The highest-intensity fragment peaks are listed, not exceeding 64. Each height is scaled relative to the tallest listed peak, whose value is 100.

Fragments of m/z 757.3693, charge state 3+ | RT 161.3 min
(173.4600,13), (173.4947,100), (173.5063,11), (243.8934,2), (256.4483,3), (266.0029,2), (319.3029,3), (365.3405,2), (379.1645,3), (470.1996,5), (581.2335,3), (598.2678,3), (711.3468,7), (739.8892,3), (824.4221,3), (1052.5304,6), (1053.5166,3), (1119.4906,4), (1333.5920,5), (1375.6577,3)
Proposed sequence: ADGYVDNLAEAVDLLLQHADQ, probability 0.90
Formula: C98H152N26O36
Intensity explained: 21%
Observed mass: 2269.086 Da
What each peak is:
(173.4600,13) ?, (173.4947,100) ?, (173.5063,11) ?, (243.8934,2) ?, (256.4483,3) ?, (266.0029,2) ?, (319.3029,3) ?, (365.3405,2) ?, (379.1645,3) ?, (470.1996,5) y4, (581.2335,3) y5-NH3, (598.2678,3) y5, (711.3468,7) y6, (739.8892,3) ?, (824.4221,3) y7, (1052.5304,6) y9, (1053.5166,3) b20-H2O 2+, (1119.4906,4) b11, (1333.5920,5) b13, (1375.6577,3) ?

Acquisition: Origin (species): Sus scrofa. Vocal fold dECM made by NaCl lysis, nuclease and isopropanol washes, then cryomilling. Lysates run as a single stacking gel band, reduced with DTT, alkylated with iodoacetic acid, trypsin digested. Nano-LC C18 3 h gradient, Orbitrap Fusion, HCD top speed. The proteins were cleaved with trypsin. The data come from Orbitrap Fusion.